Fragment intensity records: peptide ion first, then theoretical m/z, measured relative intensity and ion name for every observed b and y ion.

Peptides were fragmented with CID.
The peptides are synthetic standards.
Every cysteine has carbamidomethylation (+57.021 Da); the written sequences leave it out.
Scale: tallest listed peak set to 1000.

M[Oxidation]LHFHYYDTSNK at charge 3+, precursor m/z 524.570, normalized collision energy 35
    261.156 = 118 y2
    273.131 = 39 b4++
    341.660 = 333 b5++
    348.188 = 59 y3
    364.167 = 20 y6++
    398.186 = 177 b3
    423.192 = 529 b6++
    445.698 = 529 y7++
    449.235 = 529 y4
    504.723 = 471 b7++
    514.228 = 137 y8++
    545.254 = 59 b4
    562.237 = 726 b8++
    564.262 = 784 y5
    587.762 = 569 y9++
    612.761 = 98 b9++
    656.277 = 1000 b10++
    682.313 = 941 b5
    712.833 = 333 y11++
    713.298 = 177 b11++
    727.326 = 921 y6
    845.376 = 137 b6
    890.389 = 392 y7
    1027.448 = 59 y8

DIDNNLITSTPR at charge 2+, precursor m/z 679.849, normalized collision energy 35
    229.118 = 20 b2
    272.172 = 290 y2
    344.145 = 30 b3
    373.219 = 310 y3
    458.188 = 30 b4
    460.251 = 300 y4
    561.299 = 1000 y5
    565.794 = 180 y10++
    572.231 = 90 b5
    622.336 = 20 y11++
    674.383 = 300 y6
    685.315 = 30 b6
    787.467 = 140 y7
    798.399 = 330 b7
    899.447 = 140 b8
    901.510 = 80 y8
    986.479 = 150 b9
    1015.553 = 60 y9
    1087.527 = 140 b10
    1130.580 = 180 y10

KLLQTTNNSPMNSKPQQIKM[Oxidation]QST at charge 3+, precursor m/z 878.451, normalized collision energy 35
    343.216 = 33 b6++
    482.192 = 33 y4
    483.329 = 33 b4
    538.774 = 49 y9++
    602.821 = 33 y10++
    610.286 = 49 y5
    671.843 = 66 b12++
    685.424 = 33 b6
    703.359 = 49 y12++
    715.359 = 115 b13++
    723.371 = 82 y6
    779.406 = 49 b14++
    799.467 = 82 b7
    817.405 = 197 y14++
    827.933 = 131 b15++
    851.429 = 558 y7
    860.921 = 1000 y15++
    891.962 = 33 b16++
    913.510 = 66 b8
    917.943 = 82 y16++
    955.991 = 66 b17++
    974.964 = 66 y17++
    979.488 = 16 y8
    1000.542 = 148 b9
    1012.533 = 148 b18++
    1025.488 = 33 y18++
    1076.012 = 82 y19++
    1076.541 = 229 y9
    1140.041 = 33 y20++
    1150.099 = 49 b20++
    1196.583 = 98 y21++
    1204.635 = 49 y10
    1214.128 = 49 b21++
    1228.635 = 33 b11
    1253.125 = 49 y22++
    1257.644 = 49 b22++
    1342.678 = 16 b12
    1429.710 = 16 b13